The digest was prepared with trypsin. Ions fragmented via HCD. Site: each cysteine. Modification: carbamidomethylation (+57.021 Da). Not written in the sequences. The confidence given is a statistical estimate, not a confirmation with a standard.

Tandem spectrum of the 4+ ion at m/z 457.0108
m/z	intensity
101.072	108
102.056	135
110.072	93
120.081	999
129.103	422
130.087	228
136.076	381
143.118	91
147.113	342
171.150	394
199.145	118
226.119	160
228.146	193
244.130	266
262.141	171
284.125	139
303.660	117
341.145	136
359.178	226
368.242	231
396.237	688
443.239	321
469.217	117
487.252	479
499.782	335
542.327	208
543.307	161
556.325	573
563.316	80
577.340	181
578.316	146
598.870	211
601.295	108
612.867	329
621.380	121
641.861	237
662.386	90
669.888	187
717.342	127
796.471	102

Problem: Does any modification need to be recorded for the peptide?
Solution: No, none.

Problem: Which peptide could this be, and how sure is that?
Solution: RAPAFEGRILLNPQDK 99%

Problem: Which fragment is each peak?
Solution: 120.081: imm(F); 396.237: b4; 556.325: b10(2+); 487.252: y4; 129.103: y1-H2O; 147.113: y1; 499.782: b9(2+); 612.867: b11(2+); 443.239: b8(2+); 244.130: y4(2+); 641.861: y11(2+); 368.242: a4; 130.087: y1-NH3; 228.146: b2; 669.888: b12(2+); 577.340: y10(2+); 262.141: y2; 543.307: b5; 226.119: int PQ; 341.145: int PQD; 102.056: imm(E); 101.072: imm(Q); 601.295: y5

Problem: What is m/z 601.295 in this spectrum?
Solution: m/z: 601.295 | Ion: y5 | Description: the last 5 residues (NPQDK), charge 1+

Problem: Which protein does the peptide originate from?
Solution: Polymeric immunoglobulin receptor (PIGR, P01833), residues 289 to 304.

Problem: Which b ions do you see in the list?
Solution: b2, b4, b5, b8, b9, b10, b11 and b12.